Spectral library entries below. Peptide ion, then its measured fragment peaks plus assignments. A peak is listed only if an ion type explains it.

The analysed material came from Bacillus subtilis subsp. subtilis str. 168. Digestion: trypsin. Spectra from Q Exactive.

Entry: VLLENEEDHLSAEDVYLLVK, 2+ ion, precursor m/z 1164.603
110.072	56	imm H
129.103	409	y1-H2O
130.086	269	y1-NH3
136.076	730	imm Y
147.113	653	y1
185.165	510	a2
199.181	104	internal LL-CO
213.160	849	b2
227.175	160	internal LL
228.172	111	y2-H2O
243.134	89	internal LE
244.092	41	internal EN
246.181	766	y2
249.159	64	internal YL-CO
263.139	82	internal VY
277.154	144	internal YL
316.116	60	internal AED
326.243	233	b3
357.177	87	internal LEN
359.265	553	y3
376.224	64	internal VYL
390.239	49	internal YLL
455.284	85	b4
472.349	342	y4
635.410	232	y5
698.365	77	b6
734.482	135	y6
847.396	140	b15^2+
849.506	44	y7
978.535	45	y8
1049.593	47	y9
1051.498	155	a9
1079.497	292	b9
1136.620	497	y10
1155.614	55	p-H2O^2+
1156.075	120	p-NH3^2+
1192.588	331	b10
1249.693	197	y11
1279.609	69	b11
1386.755	183	y12
1479.687	48	b13
1501.762	48	y13
1594.726	772	b14
1693.801	179	b15
1856.849	71	b16
1969.923	130	b17
2328.194	999	p
P(correct): 0.99

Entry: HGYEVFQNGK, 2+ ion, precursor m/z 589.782
101.072	50	imm Q
110.072	999	imm H
120.082	139	imm F
129.103	258	y1-H2O
130.087	108	y1-NH3
136.077	77	imm Y
147.114	254	y1
167.094	103	a2
186.125	73	y2-H2O
195.089	389	b2
204.136	286	y2
265.120	59	internal YE-CO
293.114	110	internal YE
301.153	64	y3-NH3
318.178	185	y3
340.143	110	b3-H2O
350.139	36	internal GYE
358.151	121	b3
429.211	103	y4-NH3
446.241	30	y4
449.208	32	internal GYEV
487.194	109	b4
580.788	58	p-H2O^2+
581.274	90	p-NH3^2+
586.265	177	b5
593.301	52	y5
733.338	65	b6
821.415	39	y7
984.484	32	y8
1041.511	78	y9
1178.568	555	p
P(correct): 0.99

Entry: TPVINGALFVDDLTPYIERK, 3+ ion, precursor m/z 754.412
120.081	438	imm F
129.102	29	y1-H2O
136.076	96	imm Y
147.113	35	y1
169.133	73	internal PV-CO
171.113	145	a2
172.071	24	internal NG
187.144	23	internal LT-CO
197.129	83	internal PV
199.108	159	b2
201.123	27	internal DL-CO
215.139	33	internal LT
219.149	40	internal FV-CO
229.119	27	internal DL
233.128	49	internal PY-CO
243.109	85	internal NGA
247.144	31	internal FV
261.124	40	internal PY
280.166	28	b3-H2O
298.176	242	b3
303.214	70	y2
310.212	35	internal PVI
330.129	74	internal VDD
356.193	78	internal INGA
362.171	31	internal FVD
383.265	34	a4
411.260	35	b4
424.258	24	internal PVIN
432.258	42	y3
477.198	37	internal FVDD
525.302	23	b5
545.342	91	y4
552.314	22	internal PVINGA
635.352	22	b7-H2O
653.362	81	b7
708.404	73	y5
766.444	168	b8
788.427	34	y6-NH3
805.457	999	y6
906.504	267	y7
913.515	138	b9
1012.579	26	b10
1019.587	50	y8
1134.608	57	y9
1242.642	132	b12
1249.643	203	y10
1348.721	47	y11
P(correct): 0.99